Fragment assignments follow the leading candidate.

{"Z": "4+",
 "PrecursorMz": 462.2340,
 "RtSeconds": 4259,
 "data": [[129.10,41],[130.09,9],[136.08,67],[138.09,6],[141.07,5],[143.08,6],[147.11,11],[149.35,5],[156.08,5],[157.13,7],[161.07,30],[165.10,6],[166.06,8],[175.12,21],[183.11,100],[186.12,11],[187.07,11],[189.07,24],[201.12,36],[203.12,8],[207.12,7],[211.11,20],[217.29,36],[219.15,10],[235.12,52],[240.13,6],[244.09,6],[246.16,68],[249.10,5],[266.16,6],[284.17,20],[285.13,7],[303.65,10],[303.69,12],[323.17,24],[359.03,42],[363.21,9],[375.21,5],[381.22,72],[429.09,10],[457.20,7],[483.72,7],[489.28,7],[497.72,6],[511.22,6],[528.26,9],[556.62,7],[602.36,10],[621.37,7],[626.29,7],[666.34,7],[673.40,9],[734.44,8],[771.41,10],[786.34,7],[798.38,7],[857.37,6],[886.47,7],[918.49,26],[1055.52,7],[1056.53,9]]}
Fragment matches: y1 +K = 147.11, y2 +H = 284.17, y3 +P = 381.22, y6 +NLY = 771.41, y7 +F = 918.49, y1-H2O = 129.10, y1-NH3 = 130.09, y2-H2O = 266.16, y3-H2O = 363.21, b2-H2O = 211.11, a2 = 201.12, immonium Y = 136.08
Potential peptides:
1. EVGMVFQHFNLYPHK, probability 90%
Modifications: none | Elemental formula: C87H124N22O21S | Monoisotopic mass: 1844.9032 Da | Error: +2.0 ppm | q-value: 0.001 | From protein: Amino acid ABC transporter ATP-binding protein (IGS65_001115, A0AAX1K3Q1) | Residues: 81-95 | Protein's organism: Streptococcus mutans | Measured neutral mass: 1844.907 Da | Order taken from the database: E1-H8, N10-Y12

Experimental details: Organism of origin: Streptococcus mutans serotype C. Experimental condition: material: cytoplasmic membrane; medium: Terleckyj defined medium; genotype: wild type. enzyme=trypsin. Run on Q Exactive HF.